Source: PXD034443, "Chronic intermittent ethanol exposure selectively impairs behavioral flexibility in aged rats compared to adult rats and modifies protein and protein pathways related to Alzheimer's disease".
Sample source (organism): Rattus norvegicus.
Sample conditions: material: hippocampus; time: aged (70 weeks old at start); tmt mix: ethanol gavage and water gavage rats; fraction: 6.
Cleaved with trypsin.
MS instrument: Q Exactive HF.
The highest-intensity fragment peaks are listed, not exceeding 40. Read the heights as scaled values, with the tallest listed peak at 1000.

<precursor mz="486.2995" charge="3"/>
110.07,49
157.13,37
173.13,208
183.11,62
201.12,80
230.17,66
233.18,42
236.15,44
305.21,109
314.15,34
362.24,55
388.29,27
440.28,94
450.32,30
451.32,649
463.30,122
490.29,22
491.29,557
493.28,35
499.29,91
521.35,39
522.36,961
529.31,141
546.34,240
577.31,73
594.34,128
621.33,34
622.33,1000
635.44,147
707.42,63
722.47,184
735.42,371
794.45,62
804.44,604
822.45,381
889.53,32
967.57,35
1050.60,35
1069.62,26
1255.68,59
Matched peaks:
mz,ion
451.32,y1
522.36,y2
635.44,y3
722.47,y4
491.29,b1
622.33,b2
735.42,b3
822.45,b4
804.44,b4-H2O
463.30,a1
594.34,a2
707.42,a3
794.45,a4
173.13,internal-LS-CO
183.11,internal-LS-H2O
201.12,internal-LS
305.21,tag ion
Rank 1: [TMTpro]-WMLSLAK[TMTpro]
Confidence: secure
Next best: none close
Mods: a TMTpro tag on the N-terminus and a TMTpro tag on K7
Molecular formula: C56[13C]14H115N11[15N]4O15S
Share of listed intensity explained: 81%
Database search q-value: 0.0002
Source protein: 2',3'-cyclic-nucleotide 3'-phosphodiesterase (Cnp, P13233)
Organism: Rattus norvegicus
Order not shown by the fragments: none